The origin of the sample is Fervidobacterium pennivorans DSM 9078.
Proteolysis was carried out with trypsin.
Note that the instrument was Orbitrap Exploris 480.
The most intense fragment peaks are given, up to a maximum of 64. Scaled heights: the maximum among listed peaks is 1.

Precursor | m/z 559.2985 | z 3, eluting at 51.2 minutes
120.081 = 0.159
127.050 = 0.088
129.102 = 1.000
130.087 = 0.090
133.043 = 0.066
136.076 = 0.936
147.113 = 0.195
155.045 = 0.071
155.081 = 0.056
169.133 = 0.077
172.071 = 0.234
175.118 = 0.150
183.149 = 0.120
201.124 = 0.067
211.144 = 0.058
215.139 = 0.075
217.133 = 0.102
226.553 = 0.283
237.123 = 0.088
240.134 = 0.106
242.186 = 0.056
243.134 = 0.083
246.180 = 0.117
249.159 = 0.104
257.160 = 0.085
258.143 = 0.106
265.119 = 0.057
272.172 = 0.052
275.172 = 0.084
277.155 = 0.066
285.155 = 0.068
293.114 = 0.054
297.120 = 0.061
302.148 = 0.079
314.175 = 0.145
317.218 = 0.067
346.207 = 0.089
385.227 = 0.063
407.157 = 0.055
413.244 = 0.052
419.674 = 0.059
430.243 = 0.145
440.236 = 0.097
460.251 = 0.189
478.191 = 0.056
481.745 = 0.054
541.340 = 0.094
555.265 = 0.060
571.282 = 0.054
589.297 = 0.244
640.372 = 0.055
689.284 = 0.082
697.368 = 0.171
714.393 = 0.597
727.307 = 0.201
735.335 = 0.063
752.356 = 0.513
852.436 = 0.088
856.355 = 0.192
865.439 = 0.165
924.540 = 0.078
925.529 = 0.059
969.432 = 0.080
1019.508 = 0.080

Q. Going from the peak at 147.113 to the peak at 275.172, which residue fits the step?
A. Gap of 128.059 observed, consistent with residue mass 128.059 for glutamine (Q).

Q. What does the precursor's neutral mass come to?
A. 1674.874 Da, which is the difference m/z − 1.00728 multiplied by 3.

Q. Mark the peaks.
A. {"147.113": "y1", "275.172": "y2", "346.207": "y3", "460.251": "y4", "589.297": "y5", "752.356": "y6", "865.439": "y7", "481.745": "y8++", "1019.508": "y9", "172.071": "b2", "285.155": "b3", "413.244": "b4", "714.393": "b7", "924.540": "b9", "129.102": "y1-H2O", "130.087": "y1-NH3", "258.143": "y2-NH3", "571.282": "y5-H2O", "735.335": "y6-NH3", "155.045": "b2-NH3", "697.368": "b7-NH3", "257.160": "a3", "155.081": "int GP", "183.149": "int PL-CO", "211.144": "int PL", "242.186": "int LK", "249.159": "int LY-CO", "265.119": "int YE-CO", "277.155": "int LY", "293.114": "int YE", "302.148": "int PFG", "407.157": "int YEN", "430.243": "int KPFG", "478.191": "int YENA", "120.081": "immonium F", "136.076": "immonium Y"}

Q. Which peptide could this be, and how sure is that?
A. GNLKPFGPLYENAQK
Chance of being right: 99%
Alternatives: n/a